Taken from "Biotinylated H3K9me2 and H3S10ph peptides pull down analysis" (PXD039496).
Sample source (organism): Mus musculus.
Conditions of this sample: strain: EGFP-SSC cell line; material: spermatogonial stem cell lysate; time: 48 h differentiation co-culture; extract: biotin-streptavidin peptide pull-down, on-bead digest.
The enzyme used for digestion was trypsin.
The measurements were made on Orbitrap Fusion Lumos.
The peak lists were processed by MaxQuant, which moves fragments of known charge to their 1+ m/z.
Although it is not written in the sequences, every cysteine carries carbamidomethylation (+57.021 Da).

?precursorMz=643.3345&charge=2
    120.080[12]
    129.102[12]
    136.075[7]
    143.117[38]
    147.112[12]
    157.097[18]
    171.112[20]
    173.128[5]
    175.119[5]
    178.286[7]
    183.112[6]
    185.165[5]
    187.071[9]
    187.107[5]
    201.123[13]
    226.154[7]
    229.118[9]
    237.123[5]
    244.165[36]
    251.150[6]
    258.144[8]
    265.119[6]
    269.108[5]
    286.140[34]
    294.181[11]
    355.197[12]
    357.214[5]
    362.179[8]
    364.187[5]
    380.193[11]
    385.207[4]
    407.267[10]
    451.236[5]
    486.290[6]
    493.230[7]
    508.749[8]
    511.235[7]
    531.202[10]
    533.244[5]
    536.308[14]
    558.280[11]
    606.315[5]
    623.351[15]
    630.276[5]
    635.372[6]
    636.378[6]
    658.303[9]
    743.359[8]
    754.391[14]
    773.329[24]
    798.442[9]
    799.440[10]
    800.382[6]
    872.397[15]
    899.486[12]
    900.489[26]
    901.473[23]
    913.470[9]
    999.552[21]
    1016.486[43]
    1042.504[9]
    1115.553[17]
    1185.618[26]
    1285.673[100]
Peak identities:
ion	m/z
y1	147.112
y2	244.165
y4	486.290
y5	623.351
y6	754.391
y7++	451.236
y8	1016.486
y8++	508.749
y9	1115.553
y9++	558.280
b2	171.112
b4	385.207
b7	800.382
b8	913.470
b9	1042.504
y1-H2O	129.102
y2-H2O	226.154
y3-H2O	355.197
a2	143.117
a4	357.214
int(HLE-H2O)	362.179
int(HLE)	380.193
int(MHLE)	511.235
int(DFMH)	531.202
imm. F	120.080
Candidate: GLVDFMHLEPK (prob. 99%)
Mods: none
Elemental formula: C59H92N14O16S
Theoretical neutral mass: 1284.6536 Da
Bond coverage: 9 of 10
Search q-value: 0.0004
Source protein: Protein RRP5 homolog (Pdcd11, Q6NS46)
Taxon: Mus musculus
Precursor neutral mass: 1284.654 Da
Order not fixed by the main ion series: G1-L2